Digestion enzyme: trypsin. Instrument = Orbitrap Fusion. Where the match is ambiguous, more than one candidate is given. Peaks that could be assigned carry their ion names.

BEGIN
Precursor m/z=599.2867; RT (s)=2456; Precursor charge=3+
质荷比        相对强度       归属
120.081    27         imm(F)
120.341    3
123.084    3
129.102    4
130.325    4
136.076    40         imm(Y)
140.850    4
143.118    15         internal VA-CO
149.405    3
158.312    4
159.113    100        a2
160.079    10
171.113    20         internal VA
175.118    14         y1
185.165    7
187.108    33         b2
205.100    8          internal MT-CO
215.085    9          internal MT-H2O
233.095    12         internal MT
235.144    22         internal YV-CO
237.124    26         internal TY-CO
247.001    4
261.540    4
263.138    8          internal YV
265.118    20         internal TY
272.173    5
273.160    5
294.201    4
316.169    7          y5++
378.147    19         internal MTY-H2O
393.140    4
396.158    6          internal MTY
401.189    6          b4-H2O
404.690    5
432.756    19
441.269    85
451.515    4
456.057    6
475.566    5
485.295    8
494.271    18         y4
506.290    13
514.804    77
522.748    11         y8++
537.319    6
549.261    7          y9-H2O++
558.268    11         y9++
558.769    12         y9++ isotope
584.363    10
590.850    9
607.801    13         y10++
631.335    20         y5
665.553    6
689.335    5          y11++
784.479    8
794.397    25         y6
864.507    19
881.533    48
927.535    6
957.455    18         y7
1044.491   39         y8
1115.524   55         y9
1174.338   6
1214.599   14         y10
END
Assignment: SVMTYVASYYHTFAR (prob. 0.99)
Chemical formula: C83H118N20O23S | Calculated mass: 1794.8399 Da | Matched intensity: 61% | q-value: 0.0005 | Measured neutral mass: 1794.838 Da